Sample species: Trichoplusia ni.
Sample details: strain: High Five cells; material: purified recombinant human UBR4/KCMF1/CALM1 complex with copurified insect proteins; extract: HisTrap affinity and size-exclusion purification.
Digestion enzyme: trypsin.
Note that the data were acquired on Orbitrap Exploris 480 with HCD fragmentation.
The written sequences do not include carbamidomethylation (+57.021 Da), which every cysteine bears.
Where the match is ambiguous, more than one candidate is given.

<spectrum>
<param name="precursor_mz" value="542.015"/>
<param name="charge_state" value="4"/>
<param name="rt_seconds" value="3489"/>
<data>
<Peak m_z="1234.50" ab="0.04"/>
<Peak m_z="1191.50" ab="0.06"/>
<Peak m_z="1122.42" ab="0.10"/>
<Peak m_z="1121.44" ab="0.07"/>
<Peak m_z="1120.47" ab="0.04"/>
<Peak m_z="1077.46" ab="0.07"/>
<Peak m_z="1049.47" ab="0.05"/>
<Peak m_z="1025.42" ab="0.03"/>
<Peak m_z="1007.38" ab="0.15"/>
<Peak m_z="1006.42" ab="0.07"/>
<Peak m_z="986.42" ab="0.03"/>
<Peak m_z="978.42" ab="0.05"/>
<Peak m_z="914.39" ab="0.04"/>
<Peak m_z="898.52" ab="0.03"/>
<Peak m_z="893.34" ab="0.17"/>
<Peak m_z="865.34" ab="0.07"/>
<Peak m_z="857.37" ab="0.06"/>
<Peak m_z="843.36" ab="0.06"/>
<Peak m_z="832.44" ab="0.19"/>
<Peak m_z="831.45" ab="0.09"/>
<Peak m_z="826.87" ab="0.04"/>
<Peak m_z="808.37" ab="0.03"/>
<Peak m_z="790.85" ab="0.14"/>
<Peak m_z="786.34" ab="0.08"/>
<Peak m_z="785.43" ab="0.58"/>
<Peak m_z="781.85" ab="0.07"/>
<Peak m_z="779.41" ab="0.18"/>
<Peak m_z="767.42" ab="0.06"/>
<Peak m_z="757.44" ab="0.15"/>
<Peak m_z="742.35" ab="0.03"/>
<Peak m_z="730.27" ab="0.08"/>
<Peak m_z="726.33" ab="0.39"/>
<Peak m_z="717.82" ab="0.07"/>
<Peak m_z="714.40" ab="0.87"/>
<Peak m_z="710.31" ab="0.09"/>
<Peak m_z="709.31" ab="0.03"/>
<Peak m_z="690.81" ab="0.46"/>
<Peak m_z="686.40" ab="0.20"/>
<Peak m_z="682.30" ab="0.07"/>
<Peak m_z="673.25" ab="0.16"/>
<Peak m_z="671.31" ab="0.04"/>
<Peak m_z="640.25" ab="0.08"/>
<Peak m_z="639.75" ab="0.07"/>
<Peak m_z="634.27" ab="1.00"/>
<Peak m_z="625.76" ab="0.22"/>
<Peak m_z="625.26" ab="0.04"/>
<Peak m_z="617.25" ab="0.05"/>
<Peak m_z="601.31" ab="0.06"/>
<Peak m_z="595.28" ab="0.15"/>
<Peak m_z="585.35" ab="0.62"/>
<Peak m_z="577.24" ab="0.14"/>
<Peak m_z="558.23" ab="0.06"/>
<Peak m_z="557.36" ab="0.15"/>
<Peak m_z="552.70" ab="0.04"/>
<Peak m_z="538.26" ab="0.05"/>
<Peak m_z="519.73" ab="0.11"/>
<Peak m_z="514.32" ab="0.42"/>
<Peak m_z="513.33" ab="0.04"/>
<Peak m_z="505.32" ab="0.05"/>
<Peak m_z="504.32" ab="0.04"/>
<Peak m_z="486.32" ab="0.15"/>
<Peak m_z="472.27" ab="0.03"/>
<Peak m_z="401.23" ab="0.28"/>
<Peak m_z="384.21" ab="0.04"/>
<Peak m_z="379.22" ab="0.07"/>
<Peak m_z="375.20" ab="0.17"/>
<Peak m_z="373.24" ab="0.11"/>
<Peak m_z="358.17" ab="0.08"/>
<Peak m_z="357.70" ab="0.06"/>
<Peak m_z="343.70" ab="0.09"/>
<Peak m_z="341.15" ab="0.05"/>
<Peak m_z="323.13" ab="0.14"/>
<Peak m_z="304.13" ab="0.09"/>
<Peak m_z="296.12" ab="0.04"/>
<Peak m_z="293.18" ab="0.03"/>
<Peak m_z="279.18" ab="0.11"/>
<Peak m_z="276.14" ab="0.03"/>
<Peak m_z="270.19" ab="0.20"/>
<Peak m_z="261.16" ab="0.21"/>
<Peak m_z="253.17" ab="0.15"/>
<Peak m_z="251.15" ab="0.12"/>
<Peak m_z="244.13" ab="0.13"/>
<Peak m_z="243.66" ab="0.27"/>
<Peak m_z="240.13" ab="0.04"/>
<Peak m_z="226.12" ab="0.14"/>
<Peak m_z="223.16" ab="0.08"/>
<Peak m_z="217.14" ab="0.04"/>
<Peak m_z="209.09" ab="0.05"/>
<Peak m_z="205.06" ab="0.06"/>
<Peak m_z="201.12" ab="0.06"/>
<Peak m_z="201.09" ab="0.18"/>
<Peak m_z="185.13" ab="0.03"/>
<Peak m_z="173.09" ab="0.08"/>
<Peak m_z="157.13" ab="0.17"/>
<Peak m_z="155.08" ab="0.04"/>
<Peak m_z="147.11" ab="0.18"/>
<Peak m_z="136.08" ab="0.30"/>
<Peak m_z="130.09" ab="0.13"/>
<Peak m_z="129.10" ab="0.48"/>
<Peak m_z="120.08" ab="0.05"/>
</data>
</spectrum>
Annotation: y1-H2O+ at 129.10 | y1-NH3+ at 130.09 | immonium Y at 136.08 | y1+ at 147.11 | int IA-CO at 157.13 | int AE-CO at 173.09 | int IA at 185.13 | int AE at 201.09 | b3++ at 201.12 | y2-NH3+ at 244.13 | b2-NH3+ at 253.17 | y2+ at 261.16 | b2+ at 270.19 | b5++ at 293.18 | b6++ at 357.70 | y3-NH3+ at 358.17 | a3+ at 373.24 | y3+ at 375.20 | b3-NH3+ at 384.21 | b3+ at 401.23 | int RMIA at 472.27 | a4+ at 486.32 | b4+ at 514.32 | y9++ at 519.73 | y4+ at 538.26 | a5+ at 557.36 | y10++ at 577.24 | b5+ at 585.35 | y5+ at 595.28 | y11-H2O++ at 625.26 | y11-NH3++ at 625.76 | y11++ at 634.27 | y12-NH3++ at 682.30 | a6+ at 686.40 | y12++ at 690.81 | y6+ at 710.31 | b6+ at 714.40 | y13-NH3++ at 717.82 | y13++ at 726.33 | a7+ at 757.44 | b7-H2O+ at 767.42 | y14-H2O++ at 781.85 | b7+ at 785.43 | y14++ at 790.85 | b8+ at 898.52
ID: LRMIAEALNDRGDDGYNNK 0.99
Modified residues: none
Formula: C89H145N29O32S
Calculated mass: 2164.0331 Da
Explained intensity: 69%
Backbone bonds with an ion: 15 of 18
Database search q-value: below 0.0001
From protein: Kinesin-like protein (LOC113498683, A0A7E5W254)
Location: 654-672
Neutral mass: 2164.031 Da